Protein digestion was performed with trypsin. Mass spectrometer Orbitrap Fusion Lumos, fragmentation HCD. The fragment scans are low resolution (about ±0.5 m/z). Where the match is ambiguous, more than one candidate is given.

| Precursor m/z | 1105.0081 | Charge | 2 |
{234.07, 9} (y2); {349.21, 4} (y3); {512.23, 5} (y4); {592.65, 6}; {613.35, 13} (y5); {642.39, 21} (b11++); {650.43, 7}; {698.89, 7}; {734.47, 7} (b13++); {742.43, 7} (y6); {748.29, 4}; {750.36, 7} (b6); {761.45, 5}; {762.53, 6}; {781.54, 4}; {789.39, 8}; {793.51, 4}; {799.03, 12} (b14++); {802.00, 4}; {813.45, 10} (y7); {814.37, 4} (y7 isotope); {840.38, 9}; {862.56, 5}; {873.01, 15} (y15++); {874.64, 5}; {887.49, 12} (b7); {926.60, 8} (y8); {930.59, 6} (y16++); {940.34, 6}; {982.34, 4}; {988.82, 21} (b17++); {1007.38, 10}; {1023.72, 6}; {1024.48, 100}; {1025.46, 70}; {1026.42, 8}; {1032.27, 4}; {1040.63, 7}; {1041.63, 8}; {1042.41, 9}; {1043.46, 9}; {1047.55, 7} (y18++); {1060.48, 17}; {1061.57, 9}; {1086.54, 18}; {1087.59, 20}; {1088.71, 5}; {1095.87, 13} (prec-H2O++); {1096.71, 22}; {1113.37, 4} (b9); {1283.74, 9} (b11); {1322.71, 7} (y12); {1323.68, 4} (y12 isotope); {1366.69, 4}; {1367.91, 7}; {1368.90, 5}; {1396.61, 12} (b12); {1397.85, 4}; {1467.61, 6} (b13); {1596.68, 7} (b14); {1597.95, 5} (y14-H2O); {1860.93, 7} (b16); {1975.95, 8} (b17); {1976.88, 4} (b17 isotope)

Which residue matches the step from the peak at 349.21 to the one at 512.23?
The peaks are 163.02 apart, matching tyrosine (Y) with residue mass 163.06.

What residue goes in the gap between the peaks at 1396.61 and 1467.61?
Gap of 71.00 observed, consistent with residue mass 71.04 for alanine (A).

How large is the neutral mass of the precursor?
Mass (neutral) 2208.002 Da, computed as (m/z − 1.00728) × 2.

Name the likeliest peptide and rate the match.
DAYDERHPEAVIAETYDSK
Match probability: 99%
Not ruled out: none in contention

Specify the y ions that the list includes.
y2, y3, y4, y5, y6, y7, y8, y12, y15, y16 and y18.

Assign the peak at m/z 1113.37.
The peak at m/z 1113.37 comes from b9, that is, the first 9 residues (DAYDERHPE), charge 1+.

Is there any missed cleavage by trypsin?
n = 1; after R6.